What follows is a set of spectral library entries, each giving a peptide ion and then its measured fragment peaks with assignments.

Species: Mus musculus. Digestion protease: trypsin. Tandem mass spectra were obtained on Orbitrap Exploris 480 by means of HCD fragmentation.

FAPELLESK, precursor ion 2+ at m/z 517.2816
110.071	257	?
120.081	901	Imm-F
127.050	208	?
129.102	999	y1-H2O
130.086	181	y1-NH3
136.076	190	?
145.060	77	?
147.113	289	y1
157.133	89	?
167.081	75	?
173.056	216	?
175.120	80	?
185.091	84	?
187.107	243	?
191.118	321	a2
199.108	195	?
201.123	179	?
213.087	82	?
227.102	258	?
234.145	219	y2
242.113	110	?
260.125	99	?
260.197	155	?
288.082	267	?
307.143	162	?
319.198	75	?
340.187	217	int. PEL
360.154	119	?
363.187	87	y3
373.209	106	?
408.228	280	y7 2+
476.272	141	y4
582.313	79	int. PELLE
589.355	262	y5
632.397	300	?
645.344	81	?
718.398	249	y6
744.314	207	?
791.429	266	?
815.451	202	y7
Posterior probability: 0.99